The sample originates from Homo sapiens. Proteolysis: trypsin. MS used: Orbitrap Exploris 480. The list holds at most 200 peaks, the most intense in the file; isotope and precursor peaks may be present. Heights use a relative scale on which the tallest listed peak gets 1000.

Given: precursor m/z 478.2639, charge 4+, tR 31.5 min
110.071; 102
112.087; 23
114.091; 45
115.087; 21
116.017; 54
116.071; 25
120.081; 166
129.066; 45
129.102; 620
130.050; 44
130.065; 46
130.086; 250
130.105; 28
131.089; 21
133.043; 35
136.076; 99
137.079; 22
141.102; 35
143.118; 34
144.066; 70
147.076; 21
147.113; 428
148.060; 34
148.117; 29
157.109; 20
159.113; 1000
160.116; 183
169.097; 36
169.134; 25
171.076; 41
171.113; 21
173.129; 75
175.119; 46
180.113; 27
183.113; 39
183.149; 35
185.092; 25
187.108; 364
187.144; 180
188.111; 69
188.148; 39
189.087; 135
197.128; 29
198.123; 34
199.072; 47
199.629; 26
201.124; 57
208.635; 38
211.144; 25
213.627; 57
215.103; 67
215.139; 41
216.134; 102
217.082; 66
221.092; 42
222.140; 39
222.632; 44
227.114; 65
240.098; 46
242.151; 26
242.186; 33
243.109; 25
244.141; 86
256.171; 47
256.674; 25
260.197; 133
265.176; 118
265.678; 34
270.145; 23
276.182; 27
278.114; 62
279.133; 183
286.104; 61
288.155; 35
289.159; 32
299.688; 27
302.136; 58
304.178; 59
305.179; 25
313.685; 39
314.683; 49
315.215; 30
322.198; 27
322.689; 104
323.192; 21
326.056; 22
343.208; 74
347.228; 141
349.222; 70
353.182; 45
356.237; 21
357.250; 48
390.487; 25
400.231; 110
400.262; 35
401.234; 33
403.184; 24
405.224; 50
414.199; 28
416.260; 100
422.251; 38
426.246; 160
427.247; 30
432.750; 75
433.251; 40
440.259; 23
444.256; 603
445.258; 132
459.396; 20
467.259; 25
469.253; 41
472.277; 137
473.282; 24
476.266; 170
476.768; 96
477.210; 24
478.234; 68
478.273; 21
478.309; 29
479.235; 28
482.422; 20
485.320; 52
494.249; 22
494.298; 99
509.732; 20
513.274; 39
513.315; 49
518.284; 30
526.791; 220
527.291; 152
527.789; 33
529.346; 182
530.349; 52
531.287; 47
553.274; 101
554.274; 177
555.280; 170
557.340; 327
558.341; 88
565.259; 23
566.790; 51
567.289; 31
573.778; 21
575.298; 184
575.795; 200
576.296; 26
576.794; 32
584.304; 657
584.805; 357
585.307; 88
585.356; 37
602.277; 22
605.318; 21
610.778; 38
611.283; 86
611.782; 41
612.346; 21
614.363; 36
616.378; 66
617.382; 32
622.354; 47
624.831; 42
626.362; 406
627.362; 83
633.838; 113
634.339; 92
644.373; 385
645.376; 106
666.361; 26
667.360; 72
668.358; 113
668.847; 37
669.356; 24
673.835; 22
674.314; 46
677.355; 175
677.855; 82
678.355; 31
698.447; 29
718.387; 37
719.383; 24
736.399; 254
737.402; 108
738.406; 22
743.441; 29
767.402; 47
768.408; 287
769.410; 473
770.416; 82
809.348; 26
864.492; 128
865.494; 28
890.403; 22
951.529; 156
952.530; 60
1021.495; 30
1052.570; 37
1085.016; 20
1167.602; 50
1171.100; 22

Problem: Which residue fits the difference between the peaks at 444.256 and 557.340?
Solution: A difference of 113.084 is observed; it matches leucine or isoleucine (L/I), residue mass 113.084.

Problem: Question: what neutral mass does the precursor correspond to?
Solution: 1909.026 Da, calculated as (m/z − 1.00728) × 4.

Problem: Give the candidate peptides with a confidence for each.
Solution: SRVTISVDTSKNQFSLK
ID confidence: 99%
Runners-up: none close

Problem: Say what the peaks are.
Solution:
- int SV-CO, 159.113
- y10(2+), 584.304
- y1-H2O, 129.102
- b4, 444.256
- y1, 147.113
- b6-H2O, 626.362
- b6, 644.373
- int SV, 187.108
- y10(2+)+i, 584.805
- b5, 557.340
- y6, 736.399
- y1-NH3, 130.086
- y9(2+), 526.791
- y10-NH3(2+), 575.795
- y10-H2O(2+), 575.298
- int SV-CO+i, 160.116
- a5, 529.346
- int TI-CO, 187.144
- y12(2+), 677.355
- y8(2+), 476.266
- immonium F, 120.081
- b4-H2O, 426.246
- y8, 951.529
- y9(2+)+i, 527.291
- y3, 347.228
- int TS, 189.087
- y2, 260.197
- b4+i, 445.258
- y7, 864.492
- y11(2+), 633.838
- y6+i, 737.402
- b6+i, 645.376
- b6(2+), 322.689
- int SK, 216.134
- a4, 416.260
- y4, 494.298
- y8(2+)+i, 476.768
- y11(2+)+i, 634.339
- b5+i, 558.341
- y10(2+)+2i, 585.307
- b2, 244.141
- b6-H2O+i, 627.362
- y12(2+)+i, 677.855
- y7(2+), 432.750
- int VT-CO, 173.129
- b3, 343.208
- int SV+i, 188.111
- int VD, 215.103
- int DT, 217.082
- a6, 616.378
- b2-NH3, 227.114
- y8+i, 952.530
- int SVD, 302.136
- b4-H2O(2+), 213.627
- int VT, 201.124
- a5+i, 530.349
- y10, 1167.602
- y5, 622.354
- int DT-H2O, 199.072
- b4(2+), 222.632
- y11-H2O(2+), 624.831
- int TI, 215.139
- int TS-H2O, 171.076
- y7(2+)+i, 433.251
- int TI-CO+i, 188.148
- b6-H2O(2+), 313.685
- int VT-H2O, 183.113
- y12-NH3(2+), 668.847
- y9, 1052.570
- y6-H2O, 718.387
- int SV-H2O, 169.097
- int SK-H2O, 198.123
- y9(2+)+2i, 527.789
- y2-H2O, 242.186
- y10-NH3(2+)+2i, 576.794
- a6+i, 617.382
- y12(2+)+2i, 678.355
- a3, 315.215
- b4-H2O+i, 427.247
- y1+i, 148.117
- int TI-H2O, 197.128
- b7, 743.441
- y7+i, 865.494
- y10-NH3(2+)+i, 576.296
- int NQ, 243.109
- y8-H2O(2+), 467.259
- int NQFS, 477.210
- int SVDT, 403.184
- immonium R-NH3, 112.087
- y6+2i, 738.406
- b6(2+)+i, 323.192
- y1-NH3+i, 131.089

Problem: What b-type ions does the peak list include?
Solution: b2, b3, b4, b5, b6 and b7.

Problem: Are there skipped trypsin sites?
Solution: 2, C-terminal to R2 and K11.

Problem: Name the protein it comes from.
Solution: Immunoglobulin heavy variable 4-34 (IGHV4-34, P06331), residues 91 to 107; the same sequence is also encoded elsewhere (other genes: 5).

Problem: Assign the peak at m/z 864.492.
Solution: That peak, m/z 864.492, is y7: the last 7 residues (KNQFSLK), charge 1+.